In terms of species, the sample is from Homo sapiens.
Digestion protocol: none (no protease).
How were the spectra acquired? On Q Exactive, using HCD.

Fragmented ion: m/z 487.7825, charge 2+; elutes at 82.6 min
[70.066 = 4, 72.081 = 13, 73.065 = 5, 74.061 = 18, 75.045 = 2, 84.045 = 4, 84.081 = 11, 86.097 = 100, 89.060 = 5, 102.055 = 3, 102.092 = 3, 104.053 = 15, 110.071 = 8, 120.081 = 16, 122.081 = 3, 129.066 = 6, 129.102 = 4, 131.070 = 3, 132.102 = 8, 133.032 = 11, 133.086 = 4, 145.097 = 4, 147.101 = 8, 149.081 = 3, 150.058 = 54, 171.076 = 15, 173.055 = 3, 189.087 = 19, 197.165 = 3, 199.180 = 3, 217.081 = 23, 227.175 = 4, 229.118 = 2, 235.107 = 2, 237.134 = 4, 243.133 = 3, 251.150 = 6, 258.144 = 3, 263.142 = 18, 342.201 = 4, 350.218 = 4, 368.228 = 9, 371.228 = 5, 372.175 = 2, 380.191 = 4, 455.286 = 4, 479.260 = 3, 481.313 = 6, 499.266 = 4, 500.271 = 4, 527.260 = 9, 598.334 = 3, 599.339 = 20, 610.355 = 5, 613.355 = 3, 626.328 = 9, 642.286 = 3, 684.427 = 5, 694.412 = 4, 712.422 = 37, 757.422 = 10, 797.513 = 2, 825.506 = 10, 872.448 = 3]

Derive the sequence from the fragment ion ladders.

The neutral mass of the precursor (m/z 487.7825, 2+) is 973.550 Da.

Stepping through the b ions from the N-terminus, beginning from a proton (1.007):
b2 258.144: +257.137 = a gap that fits E + K, or R + T (order open)
b3 371.228: +113.084 = L/I
b4 500.271: +129.043 = E
b5 599.339: +99.068 = V
b6 712.422: +113.083 = L/I
b7 825.506: +113.084 = L/I
From the last b ion up to MH+ less water: 131.04 = M

Result: [257.137]LEVLLM, incomplete where a mass is shown. Each L may be isoleucine.

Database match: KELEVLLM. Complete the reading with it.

KE accounts for the 257.137 gap (calc. 257.138).
Peptide mass: 973.552 Da (calculated).

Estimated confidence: almost certain, 99%
Interpreted peaks:
72.081: Imm-V
84.045: Imm-E-H2O
84.081: Imm-K-NH3
86.097: Imm-L/I
102.055: Imm-E
104.053: Imm-M
150.058: y1
199.180: int LL-CO
227.175: int LL
229.118: int EV
243.133: int EL
258.144: b2
263.142: y2
342.201: int LEV
371.228: b3
372.175: int ELE
455.286: int LEVL
500.271: b4
599.339: b5
684.427: a6
694.412: b6-H2O
712.422: b6
797.513: a7
825.506: b7